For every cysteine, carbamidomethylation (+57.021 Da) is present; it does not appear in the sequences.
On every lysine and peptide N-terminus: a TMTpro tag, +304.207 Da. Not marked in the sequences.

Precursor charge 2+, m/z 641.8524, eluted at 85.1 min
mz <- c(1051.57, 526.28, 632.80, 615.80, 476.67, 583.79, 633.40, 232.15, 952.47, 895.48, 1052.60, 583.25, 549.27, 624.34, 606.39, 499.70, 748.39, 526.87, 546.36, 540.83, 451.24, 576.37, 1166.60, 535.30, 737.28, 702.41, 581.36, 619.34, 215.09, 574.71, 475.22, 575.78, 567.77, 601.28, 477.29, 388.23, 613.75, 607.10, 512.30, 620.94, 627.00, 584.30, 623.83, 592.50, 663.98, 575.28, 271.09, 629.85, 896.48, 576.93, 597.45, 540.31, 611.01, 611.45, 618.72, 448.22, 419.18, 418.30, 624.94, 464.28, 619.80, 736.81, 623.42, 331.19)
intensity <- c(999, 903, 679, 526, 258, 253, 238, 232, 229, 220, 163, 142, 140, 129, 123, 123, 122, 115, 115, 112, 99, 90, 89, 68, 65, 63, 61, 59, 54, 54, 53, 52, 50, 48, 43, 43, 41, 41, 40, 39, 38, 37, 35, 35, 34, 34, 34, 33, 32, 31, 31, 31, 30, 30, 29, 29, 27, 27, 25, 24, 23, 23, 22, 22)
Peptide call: GIASDFGVNV
Estimated confidence: 99%
Not ruled out: none
PTMs: only the fixed ones
Elemental formula: C51[13C]7H92N12[15N]2O18
Mass error: +1.0 ppm
Share of listed intensity explained: 43%
Bonds covered: 7 of 9
Observed mass: 1281.690 Da
Order taken from the database: G1-I2, N9-V10
Identified fragments: 215.09: y2-NH3+ | 232.15: y2+ | 331.19: y3+ | 388.23: y4+ | 475.22: b2+ | 535.30: y5+ | 546.36: b3+ | 632.80: p-H2O++ | 633.40: b4+ | 737.28: y7+ | 748.39: b5+ | 895.48: b6+ | 896.48: b6+ iso1 | 952.47: b7+ | 1051.57: b8+ | 1052.60: b8+ iso1

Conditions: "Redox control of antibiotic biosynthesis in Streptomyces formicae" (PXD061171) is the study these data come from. Taxon: Streptomyces formicae. Recorded for this sample: material: whole-cell biomass; medium: SFM agar; time: 5 days growth. Protein cleavage by trypsin. Instrument and fragmentation method: Orbitrap Eclipse, CID. MS2 resolution: low (0.5 m/z tolerance).